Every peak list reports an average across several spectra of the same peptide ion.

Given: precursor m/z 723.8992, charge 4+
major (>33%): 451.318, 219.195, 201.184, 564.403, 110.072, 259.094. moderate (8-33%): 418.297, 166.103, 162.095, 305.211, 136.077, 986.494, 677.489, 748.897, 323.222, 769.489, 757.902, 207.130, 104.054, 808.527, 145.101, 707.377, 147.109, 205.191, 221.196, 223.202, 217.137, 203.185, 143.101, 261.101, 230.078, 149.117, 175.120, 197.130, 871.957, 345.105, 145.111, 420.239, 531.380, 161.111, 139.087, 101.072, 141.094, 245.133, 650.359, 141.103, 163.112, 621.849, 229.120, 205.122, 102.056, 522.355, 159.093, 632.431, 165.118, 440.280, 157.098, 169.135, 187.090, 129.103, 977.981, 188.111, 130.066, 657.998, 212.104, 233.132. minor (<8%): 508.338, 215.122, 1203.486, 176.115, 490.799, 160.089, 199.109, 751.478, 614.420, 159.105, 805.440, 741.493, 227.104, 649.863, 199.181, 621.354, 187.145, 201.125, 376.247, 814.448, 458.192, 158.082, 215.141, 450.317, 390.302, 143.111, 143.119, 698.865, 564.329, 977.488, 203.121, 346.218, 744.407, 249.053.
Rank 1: [iTRAQ8plex]-IITHPNFN[Deamidated]GNTLDNDIMLIK[iTRAQ8plex] (favoured); alternatively [iTRAQ8plex]-IITHPNFNGN[Deamidated]TLDNDIMLIK[iTRAQ8plex] (outside chance)
Peak annotations (best match):
451.32 y1
564.40 y2
110.07 H immonium
418.30 b1
305.21 whole tag
986.49 b15++
677.49 y3
748.90 b11-H2O++
769.49 b4
757.90 b11++
104.05 M immonium
808.53 y4
707.38 b10++
871.96 b13++
345.11 int DND
531.38 b2
650.36 b9++
621.85 b8++
632.43 b3
977.98 b15-NH3++
490.80 b6++
751.48 b4-H2O
614.42 b3-H2O
805.44 b12-H2O++
741.49 a4
376.25 b4-H2O++
814.45 b12++
458.19 int LDND
390.30 a1
698.87 b10-NH3++
564.33 b7++
977.49 b15-H2O++

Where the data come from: Origin (species): Escherichia coli. Fragmentation method: HCD.